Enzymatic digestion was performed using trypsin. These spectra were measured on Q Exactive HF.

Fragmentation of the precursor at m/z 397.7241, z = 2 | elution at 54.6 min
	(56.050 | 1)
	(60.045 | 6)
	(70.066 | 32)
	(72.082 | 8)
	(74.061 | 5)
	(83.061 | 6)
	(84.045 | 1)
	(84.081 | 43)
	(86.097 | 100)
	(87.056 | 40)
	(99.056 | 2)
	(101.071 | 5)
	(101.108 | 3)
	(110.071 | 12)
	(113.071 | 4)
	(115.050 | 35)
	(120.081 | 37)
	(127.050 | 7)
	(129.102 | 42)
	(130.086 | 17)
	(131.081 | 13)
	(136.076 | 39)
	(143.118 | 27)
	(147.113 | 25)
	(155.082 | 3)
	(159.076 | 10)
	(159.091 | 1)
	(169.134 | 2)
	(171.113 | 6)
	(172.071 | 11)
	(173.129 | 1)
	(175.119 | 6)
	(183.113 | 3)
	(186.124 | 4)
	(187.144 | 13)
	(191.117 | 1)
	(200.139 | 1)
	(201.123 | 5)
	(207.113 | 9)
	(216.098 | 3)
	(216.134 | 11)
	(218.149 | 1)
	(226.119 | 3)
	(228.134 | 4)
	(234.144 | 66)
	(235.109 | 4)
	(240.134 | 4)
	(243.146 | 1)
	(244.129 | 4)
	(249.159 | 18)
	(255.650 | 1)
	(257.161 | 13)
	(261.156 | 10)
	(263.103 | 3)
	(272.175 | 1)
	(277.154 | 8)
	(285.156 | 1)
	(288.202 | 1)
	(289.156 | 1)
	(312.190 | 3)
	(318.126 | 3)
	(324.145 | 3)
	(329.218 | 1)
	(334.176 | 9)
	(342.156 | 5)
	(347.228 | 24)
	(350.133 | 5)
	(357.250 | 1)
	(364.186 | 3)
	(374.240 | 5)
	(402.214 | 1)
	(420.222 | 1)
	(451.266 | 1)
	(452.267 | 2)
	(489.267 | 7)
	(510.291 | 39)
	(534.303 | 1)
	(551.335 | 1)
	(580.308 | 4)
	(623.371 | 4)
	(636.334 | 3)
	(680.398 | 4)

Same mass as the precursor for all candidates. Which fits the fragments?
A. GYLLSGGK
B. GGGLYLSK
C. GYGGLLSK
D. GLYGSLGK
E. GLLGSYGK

Result: B, GGGLYLSK.

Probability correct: 0.99
Annotated peaks: immonium S = 60.05 | immonium K-NH3 = 84.08 | immonium L/I = 86.10 | a(2) = 87.06 | immonium K = 101.11 | b(2) = 115.05 | y(1)-H2O = 129.10 | y(1)-NH3 = 130.09 | immonium Y = 136.08 | internal GL-CO = 143.12 | y(1) = 147.11 | internal GL = 171.11 | b(3) = 172.07 | internal LS-CO = 173.13 | internal LS-H2O = 183.11 | internal LS = 201.12 | y(2)-H2O = 216.13 | internal GGL = 228.13 | y(2) = 234.14 | internal LY-CO = 249.16 | y(4)^2 = 255.65 | a(4) = 257.16 | internal LY = 277.15 | b(4) = 285.16 | y(5)^2 = 312.19 | y(3)-H2O = 329.22 | internal GLY = 334.18 | y(3) = 347.23 | internal YLS = 364.19 | y(4) = 510.29 | y(5) = 623.37 | y(6) = 680.40